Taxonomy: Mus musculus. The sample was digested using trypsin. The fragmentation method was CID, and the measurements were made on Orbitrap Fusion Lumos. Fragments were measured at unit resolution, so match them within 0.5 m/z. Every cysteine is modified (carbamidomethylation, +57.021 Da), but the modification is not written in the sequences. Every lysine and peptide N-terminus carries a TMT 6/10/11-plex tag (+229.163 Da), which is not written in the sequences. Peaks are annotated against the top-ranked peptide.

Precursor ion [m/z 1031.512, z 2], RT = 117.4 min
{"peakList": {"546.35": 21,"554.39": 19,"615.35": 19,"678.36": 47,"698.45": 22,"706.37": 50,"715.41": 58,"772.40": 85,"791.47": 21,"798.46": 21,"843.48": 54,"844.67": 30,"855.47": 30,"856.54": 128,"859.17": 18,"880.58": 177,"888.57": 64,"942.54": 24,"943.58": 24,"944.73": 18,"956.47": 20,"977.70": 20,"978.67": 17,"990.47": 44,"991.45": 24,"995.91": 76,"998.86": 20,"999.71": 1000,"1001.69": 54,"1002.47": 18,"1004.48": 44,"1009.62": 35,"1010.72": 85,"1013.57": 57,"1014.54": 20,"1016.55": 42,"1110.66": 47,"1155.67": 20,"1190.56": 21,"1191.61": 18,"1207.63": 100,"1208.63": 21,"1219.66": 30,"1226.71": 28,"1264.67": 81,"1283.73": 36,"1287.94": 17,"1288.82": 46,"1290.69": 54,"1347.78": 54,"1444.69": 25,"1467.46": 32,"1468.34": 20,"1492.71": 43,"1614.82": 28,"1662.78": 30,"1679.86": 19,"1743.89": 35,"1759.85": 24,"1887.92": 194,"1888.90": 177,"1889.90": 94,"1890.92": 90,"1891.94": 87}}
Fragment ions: 715.41 is y7, 772.40 is y8 +G, 843.48 is y9 +A, 1013.57 is y11 +GL, 1110.66 is y12 +P, 1207.63 is y13 +P, 1264.67 is y14 +G, 706.37 is y15^2 +M[Oxidation], 888.57 is y19^2, 554.39 is b4, 798.46 is b6 +PM[Oxidation], 855.47 is b7 +G, 1219.66 is b11, 1290.69 is b12 +A, 1347.78 is b13 +G, 1444.69 is b14 +P, 1614.82 is b16 +P[Oxidation]G, 1743.89 is b17 +E, 1887.92 is b19 +SG, 698.45 is y7-NH3, 1190.56 is y13-NH3, 844.67 is y9 13C, 1014.54 is y11 13C, 1191.61 is y13-NH3 13C, 1208.63 is y13 13C, 1888.90 is b19 13C
ID: GPP[Oxidation]GPM[Oxidation]GPPGLAGPP[Oxidation]GESGR - 0.35 or GP[Oxidation]P[Oxidation]GPMGPPGLAGPP[Oxidation]GESGR - 0.15 or GP[Oxidation]PGPM[Oxidation]GPPGLAGPP[Oxidation]GESGR - 0.10 or something else - 0.40
The peaks do not settle the modification site.
Neutral mass: 2061.009 Da